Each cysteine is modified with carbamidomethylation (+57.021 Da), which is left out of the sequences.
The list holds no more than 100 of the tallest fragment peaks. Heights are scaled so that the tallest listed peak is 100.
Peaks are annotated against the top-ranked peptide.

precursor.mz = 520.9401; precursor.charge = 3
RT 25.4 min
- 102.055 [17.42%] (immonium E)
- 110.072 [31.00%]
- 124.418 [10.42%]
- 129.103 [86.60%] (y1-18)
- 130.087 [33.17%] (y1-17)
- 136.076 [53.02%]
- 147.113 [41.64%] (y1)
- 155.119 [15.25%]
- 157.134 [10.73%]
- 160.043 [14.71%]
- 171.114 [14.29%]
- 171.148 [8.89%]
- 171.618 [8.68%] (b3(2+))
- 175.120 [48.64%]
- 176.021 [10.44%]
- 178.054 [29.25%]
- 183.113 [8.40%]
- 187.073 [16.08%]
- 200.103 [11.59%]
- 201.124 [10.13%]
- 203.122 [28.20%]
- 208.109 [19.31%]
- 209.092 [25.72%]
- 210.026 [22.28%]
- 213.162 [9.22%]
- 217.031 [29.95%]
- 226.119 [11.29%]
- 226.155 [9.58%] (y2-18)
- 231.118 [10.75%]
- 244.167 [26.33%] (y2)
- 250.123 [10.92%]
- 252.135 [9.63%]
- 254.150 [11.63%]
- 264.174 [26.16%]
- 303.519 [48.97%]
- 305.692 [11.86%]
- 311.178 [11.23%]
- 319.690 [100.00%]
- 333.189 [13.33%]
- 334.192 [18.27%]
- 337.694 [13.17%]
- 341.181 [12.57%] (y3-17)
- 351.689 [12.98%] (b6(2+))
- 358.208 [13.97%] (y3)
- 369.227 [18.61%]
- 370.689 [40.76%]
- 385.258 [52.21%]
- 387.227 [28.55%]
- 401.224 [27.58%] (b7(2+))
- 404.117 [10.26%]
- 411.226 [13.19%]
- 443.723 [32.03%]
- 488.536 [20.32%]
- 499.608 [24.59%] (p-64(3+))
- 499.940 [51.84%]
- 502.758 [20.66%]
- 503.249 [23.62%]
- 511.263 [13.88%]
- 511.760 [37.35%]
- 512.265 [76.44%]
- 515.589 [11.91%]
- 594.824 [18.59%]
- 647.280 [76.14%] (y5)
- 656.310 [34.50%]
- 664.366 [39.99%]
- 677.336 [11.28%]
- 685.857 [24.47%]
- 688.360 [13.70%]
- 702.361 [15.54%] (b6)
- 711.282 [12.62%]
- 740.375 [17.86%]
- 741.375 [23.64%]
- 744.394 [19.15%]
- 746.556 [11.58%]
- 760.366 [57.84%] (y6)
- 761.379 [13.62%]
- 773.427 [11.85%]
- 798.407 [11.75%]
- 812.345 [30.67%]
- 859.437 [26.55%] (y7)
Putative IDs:
1. RKGNVM(ox)VICENPK [0.99]
Modifications: oxidation on M6
Mass error: +4.6 ppm
Matched intensity: 25%
Bond coverage: 7 of 12
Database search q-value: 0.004
Neutral mass: 1559.798 Da
Order not fixed by the main ion series: R1-G3, N4-M6, C9-E10

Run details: Organism(s): Cohnella sp. Recorded for this sample: strain: 56 VKM B-36720; genome: JAZDQE000000000; material: culture supernatant (secretome); extract: in-gel tryptic digest. Proteins were cut into peptides with trypsin. Fragment spectra were generated by HCD and measured on Q Exactive HF.